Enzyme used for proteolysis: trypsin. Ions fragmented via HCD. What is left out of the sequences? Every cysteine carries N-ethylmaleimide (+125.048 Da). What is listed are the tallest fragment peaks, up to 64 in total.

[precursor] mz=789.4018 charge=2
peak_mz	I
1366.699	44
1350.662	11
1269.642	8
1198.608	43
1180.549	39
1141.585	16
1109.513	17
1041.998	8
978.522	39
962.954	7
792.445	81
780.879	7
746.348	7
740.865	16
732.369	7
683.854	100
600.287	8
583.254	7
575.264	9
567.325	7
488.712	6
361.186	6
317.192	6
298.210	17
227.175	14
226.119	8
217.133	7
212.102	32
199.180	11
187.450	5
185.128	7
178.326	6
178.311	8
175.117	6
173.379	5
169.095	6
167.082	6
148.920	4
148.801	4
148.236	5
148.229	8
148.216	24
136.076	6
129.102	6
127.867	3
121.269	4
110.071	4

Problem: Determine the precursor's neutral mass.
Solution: 1576.789 Da, which is the difference m/z − 1.00728 multiplied by 2.

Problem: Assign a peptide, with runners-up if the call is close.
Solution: PNPAGYWPQHLAAR 99%

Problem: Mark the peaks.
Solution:
ion	m/z
y1	175.12
y3	317.19
y7	792.45
y8	978.52
y9	1141.59
y10	1198.61
y11	1269.64
y12	1366.70
y12++	683.85
y13++	740.87
b2	212.10
b6-NH3	583.25
prec-NH3++	780.88
internal PA	169.10
internal LA	185.13
internal PQ	226.12
immonium H	110.07
immonium Y	136.08

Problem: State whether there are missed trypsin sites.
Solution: None.

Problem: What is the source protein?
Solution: RHTO0S07e07580g1_1 (RHTO0S_07e07580g, A0A061AZK2, Rhodotorula toruloides), residues 513 to 526; number of other genes with the same peptide: 2.

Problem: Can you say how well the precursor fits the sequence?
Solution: The m/z should be 789.4022 in theory, so the error is -0.5 ppm.